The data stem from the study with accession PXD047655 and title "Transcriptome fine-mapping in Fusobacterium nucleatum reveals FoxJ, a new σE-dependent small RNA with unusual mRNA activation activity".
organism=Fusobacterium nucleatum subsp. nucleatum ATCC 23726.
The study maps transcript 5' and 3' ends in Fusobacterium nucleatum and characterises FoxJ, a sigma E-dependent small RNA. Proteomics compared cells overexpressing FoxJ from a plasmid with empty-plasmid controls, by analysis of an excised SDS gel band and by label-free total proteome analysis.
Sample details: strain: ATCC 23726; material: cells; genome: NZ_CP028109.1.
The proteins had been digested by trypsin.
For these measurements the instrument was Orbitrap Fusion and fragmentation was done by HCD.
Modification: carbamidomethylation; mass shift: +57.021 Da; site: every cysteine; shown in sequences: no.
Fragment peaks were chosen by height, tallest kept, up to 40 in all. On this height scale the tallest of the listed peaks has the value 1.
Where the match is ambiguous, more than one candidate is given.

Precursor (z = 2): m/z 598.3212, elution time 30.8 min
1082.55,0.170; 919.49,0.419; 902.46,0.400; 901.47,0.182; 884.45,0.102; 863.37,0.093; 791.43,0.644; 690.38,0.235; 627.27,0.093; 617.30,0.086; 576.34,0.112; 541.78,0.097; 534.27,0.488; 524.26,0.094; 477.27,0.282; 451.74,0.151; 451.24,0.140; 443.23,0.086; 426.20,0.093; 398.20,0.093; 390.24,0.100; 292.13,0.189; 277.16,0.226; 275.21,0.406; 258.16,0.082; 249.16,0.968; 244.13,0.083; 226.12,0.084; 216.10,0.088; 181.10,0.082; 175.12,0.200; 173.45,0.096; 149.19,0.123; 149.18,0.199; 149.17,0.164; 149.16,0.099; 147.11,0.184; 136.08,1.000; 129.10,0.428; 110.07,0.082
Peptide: LYQTNVSDKK
Conf.: 99%
Calculated monoisotopic mass: 1194.6245 Da
Intensity explained: 74%
Protein match: Uncharacterized protein (HMPREF0397_0060, D5RA25)
Location: 220-229
Species: Fusobacterium nucleatum
Matched peaks: 129.10 -> y_1-18; 136.08 -> imm(Y); 147.11 -> y_1; 216.10 -> internal TN; 244.13 -> internal DK; 249.16 -> a_2; 275.21 -> y_2; 277.16 -> b_2; 292.13 -> internal YQ; 390.24 -> y_3; 443.23 -> internal QTNV; 451.24 -> y_8-18^2; 451.74 -> y_8-17^2; 477.27 -> y_4; 541.78 -> y_9^2; 576.34 -> y_5; 690.38 -> y_6; 791.43 -> y_7; 901.47 -> y_8-18; 902.46 -> y_8-17; 919.49 -> y_8; 1082.55 -> y_9